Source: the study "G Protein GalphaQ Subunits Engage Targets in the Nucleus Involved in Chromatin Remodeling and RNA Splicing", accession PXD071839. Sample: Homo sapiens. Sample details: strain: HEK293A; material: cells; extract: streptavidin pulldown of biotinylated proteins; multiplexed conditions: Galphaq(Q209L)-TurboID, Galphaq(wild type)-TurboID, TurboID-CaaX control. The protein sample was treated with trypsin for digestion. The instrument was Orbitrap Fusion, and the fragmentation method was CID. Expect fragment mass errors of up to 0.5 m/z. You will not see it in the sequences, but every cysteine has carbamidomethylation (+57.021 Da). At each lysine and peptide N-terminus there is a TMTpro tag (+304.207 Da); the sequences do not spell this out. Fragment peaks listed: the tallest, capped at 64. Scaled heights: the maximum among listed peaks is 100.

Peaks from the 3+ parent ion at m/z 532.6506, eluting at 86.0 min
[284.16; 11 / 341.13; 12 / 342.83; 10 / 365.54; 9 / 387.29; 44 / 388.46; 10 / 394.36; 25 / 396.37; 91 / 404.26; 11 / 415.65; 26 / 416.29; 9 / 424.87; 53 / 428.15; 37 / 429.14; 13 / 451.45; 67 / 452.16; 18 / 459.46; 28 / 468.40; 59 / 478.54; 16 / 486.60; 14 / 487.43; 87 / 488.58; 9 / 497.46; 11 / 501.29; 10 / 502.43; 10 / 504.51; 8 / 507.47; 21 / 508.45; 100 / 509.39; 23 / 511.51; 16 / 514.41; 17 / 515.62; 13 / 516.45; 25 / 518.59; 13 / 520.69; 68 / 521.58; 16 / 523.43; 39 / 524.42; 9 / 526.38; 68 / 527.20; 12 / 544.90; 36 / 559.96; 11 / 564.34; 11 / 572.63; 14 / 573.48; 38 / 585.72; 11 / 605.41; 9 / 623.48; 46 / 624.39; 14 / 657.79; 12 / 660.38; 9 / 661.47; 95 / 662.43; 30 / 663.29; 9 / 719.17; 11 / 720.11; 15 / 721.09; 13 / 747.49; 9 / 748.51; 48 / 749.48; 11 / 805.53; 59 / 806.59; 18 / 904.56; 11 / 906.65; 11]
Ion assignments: 396.37: y(5) 2+, 404.26: b(1), 424.87: y(6) 2+, 451.45: y(1), 468.40: y(7) 2+, 478.54: b(8)-H2O 2+, 487.43: b(8) 2+, 508.45: y(2), 509.39: y(2) isotope, 544.90: b(9) 2+, 573.48: b(10) 2+, 605.41: y(3)-H2O, 623.48: y(3), 624.39: y(3) isotope, 661.47: b(4), 662.43: b(4) isotope, 748.51: b(5), 749.48: b(5) isotope, 805.53: b(6), 806.59: b(6) isotope
Possible sequences:
  VSAVSGPADGK (confidence 0.98)
Mods: only the fixed ones; Chemical formula: C57[13C]14H120N14[15N]4O22; Monoisotopic mass: 1594.9176 Da; Protein match: Centrosome-associated protein ALMS1 (ALMS1, Q8TCU4); Protein positions: 837-847; Organism: Homo sapiens; Measured neutral mass: 1594.930 Da; Residues whose order the peaks leave open: S2-V4, P7-A8